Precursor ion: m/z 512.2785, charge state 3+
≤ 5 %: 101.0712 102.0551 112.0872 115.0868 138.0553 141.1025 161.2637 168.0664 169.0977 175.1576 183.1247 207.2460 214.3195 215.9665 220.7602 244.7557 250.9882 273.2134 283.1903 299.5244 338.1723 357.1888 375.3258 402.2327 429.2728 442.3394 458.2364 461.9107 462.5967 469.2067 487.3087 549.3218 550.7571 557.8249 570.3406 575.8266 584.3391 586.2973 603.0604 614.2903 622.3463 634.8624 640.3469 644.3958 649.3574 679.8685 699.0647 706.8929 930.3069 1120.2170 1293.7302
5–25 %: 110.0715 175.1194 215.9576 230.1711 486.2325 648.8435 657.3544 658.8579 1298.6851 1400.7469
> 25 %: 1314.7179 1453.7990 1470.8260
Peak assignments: y1 (175.1194); b3 (357.1888); b4 (486.2325); b5 (614.2903); y3-NH3 (644.3958); y9-CH4SO (1314.7179); b4-NH3 (469.2067); a4 (458.2364); a5 (586.2973); Q immonium (101.0712); E immonium (102.0551); R-NH3 immonium (112.0872); cleaved tag (230.1711)
Assignment: RAEEQM[+15.9949]LK[+229.1629]ER, low, 60%

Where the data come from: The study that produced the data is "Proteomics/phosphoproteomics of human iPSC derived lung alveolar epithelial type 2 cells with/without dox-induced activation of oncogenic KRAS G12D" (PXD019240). The biological material was derived from Homo sapiens. Sample details: strain: iPSC line with NKX2-1 GFP and SFTPC tdTomato reporters; material: iPSC-derived alveolar epithelial type 2 cells; genotype: doxycycline-inducible KRAS G12D in AAVS1; extract: whole proteome; tmt mix: doxycycline vs vehicle. For digestion, trypsin was used. Measured on Q Exactive HF-X. Multiply charged fragments may be listed at their singly charged m/z, since the data were charge-deconvoluted.